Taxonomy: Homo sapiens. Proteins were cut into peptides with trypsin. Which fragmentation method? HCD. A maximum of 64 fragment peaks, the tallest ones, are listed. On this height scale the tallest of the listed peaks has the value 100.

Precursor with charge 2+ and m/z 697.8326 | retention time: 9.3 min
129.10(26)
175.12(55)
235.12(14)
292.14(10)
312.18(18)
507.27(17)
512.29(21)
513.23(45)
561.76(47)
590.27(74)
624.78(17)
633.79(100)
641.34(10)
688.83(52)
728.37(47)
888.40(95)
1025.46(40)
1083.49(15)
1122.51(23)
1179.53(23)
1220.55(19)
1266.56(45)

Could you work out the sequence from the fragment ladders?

With a charge of 2+, the precursor at m/z 697.8326 amounts to 1393.651 Da as a neutral molecule.

y series, read from the C-terminus, starting from water plus a proton (19.018):
y1 175.12: +156.10 = R
y2 312.18: +137.06 = H
y4 512.29: +200.11 = possibly L/I + S, or T + V (order not shown)
y5 641.34: +129.05 = E
y6 728.37: +87.03 = S
y7 888.40: +160.03 = C(+57.02)
y8 1025.46: +137.06 = H
y9 1122.51: +97.05 = P
y10 1179.53: +57.02 = G
y11 1266.56: +87.03 = S
Delta mass, final y ion to intact peptide (MH+): 128.10 = K

b ions, from the N-terminus, starting at a proton (1.007):
b? 507.27: +506.26 = an unassigned stretch
b? 1083.49: +576.22 = an unassigned stretch
b? 1220.55: +137.06 = H
Delta mass, final b ion to full peptide (MH+ minus water): 156.10 = R

Together the steps give KSGPHC[Carbamidomethyl]SE[200.11 Da]HR, with each open stretch written as its mass.

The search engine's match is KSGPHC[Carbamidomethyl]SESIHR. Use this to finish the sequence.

200.11: SI, 200.116 by calculation
Calculated mass 1393.652 Da; observed 1393.651 Da.

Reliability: 99%
Fragment assignments:
y1 175.12
y2 312.18
y4 512.29
y5 641.34
y6 728.37
y7 888.40
y8 1025.46
y8^2 513.23
y9 1122.51
y9^2 561.76
y10 1179.53
y10^2 590.27
y11 1266.56
y11^2 633.79
b5 507.27
b10 1083.49
b11 1220.55
y11-18^2 624.78
prec-18^2 688.83
internal PH 235.12
internal GPH 292.14